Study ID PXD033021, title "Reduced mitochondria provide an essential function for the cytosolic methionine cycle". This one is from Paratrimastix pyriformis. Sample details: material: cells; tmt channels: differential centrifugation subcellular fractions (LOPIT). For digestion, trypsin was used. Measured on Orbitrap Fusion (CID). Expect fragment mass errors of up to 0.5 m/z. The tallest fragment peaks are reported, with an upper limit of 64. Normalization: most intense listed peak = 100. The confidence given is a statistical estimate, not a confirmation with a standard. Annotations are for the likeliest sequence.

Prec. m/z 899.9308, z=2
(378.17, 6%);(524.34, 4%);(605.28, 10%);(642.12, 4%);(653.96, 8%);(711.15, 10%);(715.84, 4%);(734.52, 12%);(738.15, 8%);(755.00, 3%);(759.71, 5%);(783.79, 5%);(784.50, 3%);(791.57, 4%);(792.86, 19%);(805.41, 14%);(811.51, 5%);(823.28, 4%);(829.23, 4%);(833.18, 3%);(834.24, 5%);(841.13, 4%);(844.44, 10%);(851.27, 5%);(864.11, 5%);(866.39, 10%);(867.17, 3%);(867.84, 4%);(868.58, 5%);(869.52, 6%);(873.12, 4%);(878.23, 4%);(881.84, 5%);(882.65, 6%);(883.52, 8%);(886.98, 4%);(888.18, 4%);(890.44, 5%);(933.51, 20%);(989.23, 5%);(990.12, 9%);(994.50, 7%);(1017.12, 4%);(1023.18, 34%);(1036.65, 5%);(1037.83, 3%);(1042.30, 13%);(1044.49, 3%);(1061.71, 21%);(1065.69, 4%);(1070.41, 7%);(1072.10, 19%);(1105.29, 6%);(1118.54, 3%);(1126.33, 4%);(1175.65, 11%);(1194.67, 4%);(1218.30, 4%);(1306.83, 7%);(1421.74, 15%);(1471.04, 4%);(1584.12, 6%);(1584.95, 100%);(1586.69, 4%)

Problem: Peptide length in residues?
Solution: Residue count: 14.

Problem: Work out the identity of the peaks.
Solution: 378.17: y_3 | 605.28: b_3 | 734.52: b_4 | 738.15: y_6 | 805.41: b_5 | 866.39: y_8 | 933.51: b_6 | 994.50: y_9 | 1044.49: b_8-NH3 | 1061.71: b_8 | 1065.69: y_10 | 1175.65: b_9 | 1194.67: y_11 | 1306.83: b_10 | 1421.74: b_11 | 1584.95: b_12

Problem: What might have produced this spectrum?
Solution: [+229.1629]-EFVEAQGANMDYPV - 99%